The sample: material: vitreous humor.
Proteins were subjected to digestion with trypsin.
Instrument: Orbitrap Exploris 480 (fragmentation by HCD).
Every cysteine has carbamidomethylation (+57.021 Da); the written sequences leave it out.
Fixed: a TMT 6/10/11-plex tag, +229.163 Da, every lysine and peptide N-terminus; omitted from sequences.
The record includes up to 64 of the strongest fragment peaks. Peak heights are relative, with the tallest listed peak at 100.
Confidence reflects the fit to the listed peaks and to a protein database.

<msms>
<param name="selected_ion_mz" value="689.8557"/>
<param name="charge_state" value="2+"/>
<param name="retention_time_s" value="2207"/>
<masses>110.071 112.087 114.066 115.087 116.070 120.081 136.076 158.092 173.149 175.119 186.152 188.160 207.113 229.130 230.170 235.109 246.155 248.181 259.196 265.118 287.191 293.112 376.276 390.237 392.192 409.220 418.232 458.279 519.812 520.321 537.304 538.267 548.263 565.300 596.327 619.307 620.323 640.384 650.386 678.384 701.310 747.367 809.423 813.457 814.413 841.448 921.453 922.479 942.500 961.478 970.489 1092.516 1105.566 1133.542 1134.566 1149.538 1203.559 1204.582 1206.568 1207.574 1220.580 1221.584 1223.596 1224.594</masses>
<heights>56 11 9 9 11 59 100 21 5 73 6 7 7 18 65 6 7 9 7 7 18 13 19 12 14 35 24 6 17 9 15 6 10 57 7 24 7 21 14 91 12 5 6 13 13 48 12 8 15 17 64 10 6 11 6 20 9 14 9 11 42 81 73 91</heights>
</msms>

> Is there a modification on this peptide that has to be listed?
Nope.

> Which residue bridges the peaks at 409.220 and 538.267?
For a gap of 129.047, the match is glutamate (E), with residue mass 129.043.

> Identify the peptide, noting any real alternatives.
#1 GMFLYEYAR: 0.99

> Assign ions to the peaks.
- imm R-NH3, 112.087
- imm F, 120.081
- imm Y, 136.076
- y1-NH3, 158.092
- y1, 175.119
- internal-YA-CO, 207.113
- y2-NH3, 229.130
- cleaved tag, 230.170
- internal-YA, 235.109
- y2, 246.155
- a1, 259.196
- internal-YE-CO, 265.118
- b1, 287.191
- internal-YE, 293.112
- a2, 390.237
- y3-NH3, 392.192
- y3, 409.220
- b2, 418.232
- a3, 537.304
- y4, 538.267
- b3, 565.300
- a4, 650.386
- b4, 678.384
- a5, 813.457
- y6, 814.413
- b5, 841.448
- a6, 942.500
- y7, 961.478
- b6, 970.489
- y8, 1092.516
- b8, 1204.582

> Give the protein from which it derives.
Albumin (ALB, P02768), residues 352 to 360.

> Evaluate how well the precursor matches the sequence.
The theoretical value, m/z 689.8550, yields a relative error of +1.1 ppm.